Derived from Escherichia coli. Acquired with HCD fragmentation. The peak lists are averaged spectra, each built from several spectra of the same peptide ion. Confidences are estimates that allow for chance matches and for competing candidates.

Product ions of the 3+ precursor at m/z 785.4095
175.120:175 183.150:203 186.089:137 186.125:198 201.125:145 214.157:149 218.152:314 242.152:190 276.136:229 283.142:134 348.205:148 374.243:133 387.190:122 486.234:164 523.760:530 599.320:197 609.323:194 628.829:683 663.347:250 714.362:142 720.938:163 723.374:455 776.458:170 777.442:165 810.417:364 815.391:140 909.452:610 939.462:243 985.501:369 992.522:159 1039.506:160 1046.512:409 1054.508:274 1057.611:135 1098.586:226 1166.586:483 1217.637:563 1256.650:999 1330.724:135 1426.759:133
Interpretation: ANGKDIDTIGIPIHWGYEGVAK (firm)
Cleavages seen: 13 of 21
Fragment ions: 218.152 (y2 +AK) | 374.243 (y4 +GV) | 723.374 (y7 +GYE) | 909.452 (y8 +W) | 1046.512 (y9 +H) | 523.760 (y9^2+) | 1256.650 (y11 +PI) | 628.829 (y11^2+) | 1426.759 (y13 +GI) | 992.522 (y18^2+) | 186.089 (b2 +AN) | 486.234 (b5 +GKD) | 599.320 (b6 +I) | 815.391 (b8 +DT) | 985.501 (b10 +IG) | 1098.586 (b11 +I) | 201.125 (y2-NH3) | 186.125 (int(GK)) | 348.205 (int(PIH)) | 387.190 (int(DTIG))